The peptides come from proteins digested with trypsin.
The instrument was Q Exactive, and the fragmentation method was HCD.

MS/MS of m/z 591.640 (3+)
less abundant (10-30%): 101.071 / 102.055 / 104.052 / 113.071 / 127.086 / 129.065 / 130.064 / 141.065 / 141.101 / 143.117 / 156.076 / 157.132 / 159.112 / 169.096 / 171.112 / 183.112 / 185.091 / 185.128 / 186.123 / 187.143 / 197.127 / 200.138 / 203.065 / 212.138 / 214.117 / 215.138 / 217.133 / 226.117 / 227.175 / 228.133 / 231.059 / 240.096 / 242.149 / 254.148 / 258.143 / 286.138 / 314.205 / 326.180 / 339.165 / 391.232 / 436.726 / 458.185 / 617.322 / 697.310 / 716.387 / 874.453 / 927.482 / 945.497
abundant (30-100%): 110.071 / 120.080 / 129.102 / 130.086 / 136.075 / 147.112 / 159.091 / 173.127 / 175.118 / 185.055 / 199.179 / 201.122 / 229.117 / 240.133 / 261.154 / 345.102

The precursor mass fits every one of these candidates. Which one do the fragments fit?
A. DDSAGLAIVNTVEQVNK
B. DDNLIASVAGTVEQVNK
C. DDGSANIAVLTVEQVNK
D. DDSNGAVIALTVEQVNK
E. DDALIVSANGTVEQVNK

B = DDNLIASVAGTVEQVNK.

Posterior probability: 99%
Annotation: 147.112 [y1 +K]; 261.154 [y2 +N]; 617.322 [y5 +EQV]; 716.387 [y6 +V]; 874.453 [y8 +GT]; 945.497 [y9 +A]; 231.059 [b2 +DD]; 345.102 [b3 +N]; 458.185 [b4 +L]; 129.102 [y1-H2O]; 130.086 [y1-NH3]; 927.482 [y9-H2O]; 203.065 [a2]; 101.071 [imm. Q]; 102.055 [imm. E]